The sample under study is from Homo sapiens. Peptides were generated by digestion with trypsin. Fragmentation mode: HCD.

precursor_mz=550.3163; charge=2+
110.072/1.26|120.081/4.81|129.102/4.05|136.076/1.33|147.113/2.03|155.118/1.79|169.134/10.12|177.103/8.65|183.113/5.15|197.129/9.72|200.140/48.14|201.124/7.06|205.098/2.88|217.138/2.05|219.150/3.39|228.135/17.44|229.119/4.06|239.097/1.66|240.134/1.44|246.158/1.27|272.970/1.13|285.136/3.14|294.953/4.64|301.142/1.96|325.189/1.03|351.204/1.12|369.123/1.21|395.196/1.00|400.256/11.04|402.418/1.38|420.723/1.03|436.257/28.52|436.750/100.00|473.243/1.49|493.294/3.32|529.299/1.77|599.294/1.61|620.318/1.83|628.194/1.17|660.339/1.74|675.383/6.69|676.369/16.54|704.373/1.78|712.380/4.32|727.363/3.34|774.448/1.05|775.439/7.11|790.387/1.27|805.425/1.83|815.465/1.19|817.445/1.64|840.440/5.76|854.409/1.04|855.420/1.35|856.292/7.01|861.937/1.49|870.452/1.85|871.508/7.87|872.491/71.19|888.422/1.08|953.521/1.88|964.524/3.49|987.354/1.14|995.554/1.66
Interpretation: NLPVFQ[Deamidated]PGVK
How sure: strong
Calculated monoisotopic mass: 1098.6073 Da
Cleavages seen: 7 of 9
Taxon: Homo sapiens
Residues the ladder does not order: P7-V9
Fragment assignments: y8(2+) = 436.750, y8 = 872.491, a2 = 200.140, b2 = 228.135, y6 = 676.369, y4 = 400.256, int. PV-CO = 169.134, int. PV = 197.129, y7 = 775.439, imm F = 120.081, y1-H2O = 129.102, y9(2+) = 493.294, y1 = 147.113, b9 = 953.521, y5 = 529.299, int. PVFQ[Deamidated] = 473.243, b3 = 325.189